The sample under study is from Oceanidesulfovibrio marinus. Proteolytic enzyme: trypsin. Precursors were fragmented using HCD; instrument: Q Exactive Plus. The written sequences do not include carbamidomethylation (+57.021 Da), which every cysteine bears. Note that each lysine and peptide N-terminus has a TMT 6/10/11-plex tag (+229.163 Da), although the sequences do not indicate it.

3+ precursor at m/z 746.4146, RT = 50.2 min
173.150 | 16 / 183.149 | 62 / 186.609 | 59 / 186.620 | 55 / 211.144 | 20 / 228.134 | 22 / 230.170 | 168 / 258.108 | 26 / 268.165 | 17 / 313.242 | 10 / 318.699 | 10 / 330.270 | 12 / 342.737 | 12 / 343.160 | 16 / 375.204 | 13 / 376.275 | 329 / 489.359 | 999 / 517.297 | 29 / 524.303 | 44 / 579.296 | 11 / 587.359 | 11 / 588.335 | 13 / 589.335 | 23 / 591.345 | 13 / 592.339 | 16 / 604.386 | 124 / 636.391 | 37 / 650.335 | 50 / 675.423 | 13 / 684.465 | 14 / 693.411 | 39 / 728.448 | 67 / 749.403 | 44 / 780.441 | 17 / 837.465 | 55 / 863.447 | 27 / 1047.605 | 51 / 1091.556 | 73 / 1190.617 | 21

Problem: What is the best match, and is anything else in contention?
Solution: DFSAVNLDVPIGSGPYK
Assignment confidence: very strong, 99%

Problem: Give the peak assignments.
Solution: 376.275 [y1+], 230.170 [intact tag], 1091.556 [b8+], 837.465 [y6+], 1047.605 [y8+], 650.335 [b4+], 524.303 [y8++], 749.403 [b5+], 693.411 [y4+], 636.391 [y3+], 863.447 [b6+], 1190.617 [b9+], 268.165 [int(PIG)], 780.441 [y5+], 343.160 [int(NLD)], 579.296 [b3+], 318.699 [y3++]

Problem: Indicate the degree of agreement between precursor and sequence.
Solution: Error +3.3 ppm vs. calculated m/z 746.4121.

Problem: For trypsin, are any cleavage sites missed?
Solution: No missed cleavages.